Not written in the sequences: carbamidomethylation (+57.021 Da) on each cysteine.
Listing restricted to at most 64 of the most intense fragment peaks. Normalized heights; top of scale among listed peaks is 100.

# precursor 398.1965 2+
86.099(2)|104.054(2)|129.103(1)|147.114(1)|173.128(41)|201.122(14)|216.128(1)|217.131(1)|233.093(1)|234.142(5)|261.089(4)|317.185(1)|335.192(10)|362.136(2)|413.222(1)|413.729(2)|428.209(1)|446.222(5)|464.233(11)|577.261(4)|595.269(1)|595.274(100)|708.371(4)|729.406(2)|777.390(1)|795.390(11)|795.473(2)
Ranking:
1) SLMETSK (0.99)
PTMs: none
Formula: C32H58N8O13S
Theoretical neutral mass: 794.3844 Da
Mass error: -7.5 ppm
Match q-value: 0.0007
Measured neutral mass: 794.378 Da
Order not fixed by the main ion series: none
Annotation: 86.099 imm. L/I, 104.054 imm. M, 129.103 y1-H2O, 147.114 y1, 173.128 a2, 201.122 b2, 233.093 int(ME-CO), 234.142 y2, 261.089 int(ME), 317.185 y3-H2O, 335.192 y3, 362.136 int(MET), 446.222 y4-H2O, 464.233 y4, 577.261 y5-H2O, 595.274 y5, 708.371 y6, 795.390 prec

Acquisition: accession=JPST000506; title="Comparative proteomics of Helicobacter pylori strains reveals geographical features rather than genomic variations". The sample: organism: Helicobacter pylori. The proteins were cleaved with trypsin.